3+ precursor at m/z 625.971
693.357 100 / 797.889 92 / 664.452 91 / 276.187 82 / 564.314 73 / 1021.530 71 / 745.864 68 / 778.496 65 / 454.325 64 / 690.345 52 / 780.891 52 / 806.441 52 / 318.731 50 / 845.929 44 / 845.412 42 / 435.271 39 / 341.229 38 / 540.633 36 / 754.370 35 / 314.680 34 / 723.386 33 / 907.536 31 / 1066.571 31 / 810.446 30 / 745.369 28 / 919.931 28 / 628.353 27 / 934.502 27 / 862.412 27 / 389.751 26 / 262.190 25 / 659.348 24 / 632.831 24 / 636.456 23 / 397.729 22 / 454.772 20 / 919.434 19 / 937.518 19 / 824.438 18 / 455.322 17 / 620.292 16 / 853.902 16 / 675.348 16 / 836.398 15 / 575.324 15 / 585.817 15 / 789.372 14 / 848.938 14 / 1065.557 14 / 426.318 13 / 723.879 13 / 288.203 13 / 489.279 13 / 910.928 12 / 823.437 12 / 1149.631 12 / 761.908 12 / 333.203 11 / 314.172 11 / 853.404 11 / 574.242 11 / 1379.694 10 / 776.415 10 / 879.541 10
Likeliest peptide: WEDQFNLSLDPERAR
P(correct): 90%
Also possible: none in contention
PTMs: none
Intensity explained: 11%
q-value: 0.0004
From protein: Phosphomethylpyrimidine synthase (thiC, Q1D4L3)
Position in protein: 541-555
Species: Myxococcus xanthus
Stretches of unproven order: D3-Q4, N6-D10, P11-R15
Annotation: y5 2+ at 314.68, y10 2+ at 585.82, precursor-NH3 3+ at 620.29, y5 at 628.35, y11 2+ at 659.35, y13 2+ at 780.89, y14 2+ at 845.41
Likely also present: AIRIPLNESQDDKSQIEEFIR (4+), giving y2 at 288.20, b3 at 341.23, y3 at 435.27, y4 at 564.31, b6 at 664.45, y5 at 693.36, b7 at 778.50, y6 at 806.44, b8 at 907.54, y7 at 934.50, y8 at 1021.53, y9 at 1149.63

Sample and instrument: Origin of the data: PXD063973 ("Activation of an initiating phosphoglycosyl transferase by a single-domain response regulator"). The origin of the sample is Myxococcus xanthus DK 1622. Protease for the digest: trypsin. Fragmentation was carried out by HCD, with Orbitrap Exploris 480 as the instrument.